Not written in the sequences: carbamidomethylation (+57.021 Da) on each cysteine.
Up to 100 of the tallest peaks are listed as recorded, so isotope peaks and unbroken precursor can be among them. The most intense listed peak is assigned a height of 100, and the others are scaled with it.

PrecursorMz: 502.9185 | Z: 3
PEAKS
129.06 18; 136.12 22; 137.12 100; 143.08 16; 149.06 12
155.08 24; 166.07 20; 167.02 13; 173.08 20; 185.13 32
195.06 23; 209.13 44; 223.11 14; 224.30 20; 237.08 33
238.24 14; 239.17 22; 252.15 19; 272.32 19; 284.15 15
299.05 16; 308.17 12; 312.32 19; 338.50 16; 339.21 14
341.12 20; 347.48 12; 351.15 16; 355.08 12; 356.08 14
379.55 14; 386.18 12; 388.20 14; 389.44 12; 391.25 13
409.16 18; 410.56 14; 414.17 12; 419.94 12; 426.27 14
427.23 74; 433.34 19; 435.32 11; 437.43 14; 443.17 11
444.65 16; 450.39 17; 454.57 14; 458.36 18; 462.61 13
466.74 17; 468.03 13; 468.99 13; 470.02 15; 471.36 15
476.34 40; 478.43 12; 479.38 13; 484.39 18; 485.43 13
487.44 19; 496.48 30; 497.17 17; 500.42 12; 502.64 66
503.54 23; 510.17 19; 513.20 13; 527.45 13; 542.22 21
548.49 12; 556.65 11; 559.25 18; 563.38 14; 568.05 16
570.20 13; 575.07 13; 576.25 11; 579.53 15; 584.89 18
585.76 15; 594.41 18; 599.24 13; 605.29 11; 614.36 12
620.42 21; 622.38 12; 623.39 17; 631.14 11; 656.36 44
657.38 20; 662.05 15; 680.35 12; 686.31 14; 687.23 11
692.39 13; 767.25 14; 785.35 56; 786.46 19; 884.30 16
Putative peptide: K(+8.01)TTHFVEGGDAGNR(+10.01) (high, 99%)
Modifications: a heavy SILAC label on K1 and a heavy SILAC label on R14
Chemical formula: C50[13C]12H97N15[15N]6O22
Calculated monoisotopic mass: 1505.7342 Da
Precursor mass error: -0.3 ppm
Share of listed intensity explained: 23%
Species: Homo sapiens
Stretches of unproven order: K1-T3, A11-N13
Ion assignments:
mz,ion
185.13,y1
427.23,y4
542.22,y5
599.24,y6
656.36,y7
785.35,y8
584.89,y11^2
339.21,b3
476.34,b4
623.39,b5
312.32,b5^2
426.27,b7^2
662.05,b13^2
605.29,b5-H2O or b12^2
657.38,y7 iso1
786.46,y8 iso1

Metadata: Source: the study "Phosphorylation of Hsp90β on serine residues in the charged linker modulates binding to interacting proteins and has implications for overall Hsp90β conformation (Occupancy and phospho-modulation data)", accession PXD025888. Species sampled: Homo sapiens. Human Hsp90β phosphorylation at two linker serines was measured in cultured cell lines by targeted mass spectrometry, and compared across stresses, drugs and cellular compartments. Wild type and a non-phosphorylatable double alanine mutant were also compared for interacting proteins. MS/MS acquired on Orbitrap Fusion. MS2 resolution: low (0.5 m/z tolerance).